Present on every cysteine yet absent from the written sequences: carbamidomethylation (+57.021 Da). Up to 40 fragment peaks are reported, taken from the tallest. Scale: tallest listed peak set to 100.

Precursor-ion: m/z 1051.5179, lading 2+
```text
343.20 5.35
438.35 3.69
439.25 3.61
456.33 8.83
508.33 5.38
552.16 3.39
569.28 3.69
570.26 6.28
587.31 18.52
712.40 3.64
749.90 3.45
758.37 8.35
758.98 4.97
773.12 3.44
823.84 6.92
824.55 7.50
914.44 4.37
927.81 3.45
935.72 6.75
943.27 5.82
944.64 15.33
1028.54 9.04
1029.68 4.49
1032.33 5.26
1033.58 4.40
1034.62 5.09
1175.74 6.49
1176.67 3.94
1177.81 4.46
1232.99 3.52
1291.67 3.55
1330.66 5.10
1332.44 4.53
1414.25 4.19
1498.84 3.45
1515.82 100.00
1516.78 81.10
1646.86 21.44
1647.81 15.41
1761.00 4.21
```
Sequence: TLQIMPQDFNSDGFFITK
Match confidence: 0.99
PTMs: none | Chemical formula: C96H144N22O29S | Monoisotopic mass: 2101.0190 Da | Intensity explained: 79% | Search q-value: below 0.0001
Ion assignments:
m/z 343.20: b3
m/z 438.35: b4-18
m/z 456.33: b4
m/z 508.33: y4
m/z 569.28: b5-18
m/z 570.26: b5-17
m/z 587.31: b5
m/z 712.40: y6
m/z 758.37: y13^2
m/z 823.84: y14^2
m/z 914.44: y8
m/z 944.64: y16^2
m/z 1028.54: y9
m/z 1029.68: y9 iso1
m/z 1175.74: y10
m/z 1176.67: y10 iso1
m/z 1498.84: y13-17
m/z 1515.82: y13
m/z 1516.78: y13 iso1
m/z 1646.86: y14
m/z 1647.81: y14 iso1

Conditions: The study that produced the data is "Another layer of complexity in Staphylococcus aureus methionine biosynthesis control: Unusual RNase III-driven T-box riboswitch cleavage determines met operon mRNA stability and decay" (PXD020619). The sample analysed here came from Staphylococcus aureus subsp. aureus str. Newman. The digestion used trypsin. The data were collected using CID fragmentation. Fragment masses are of low resolution, good to about 0.5 m/z.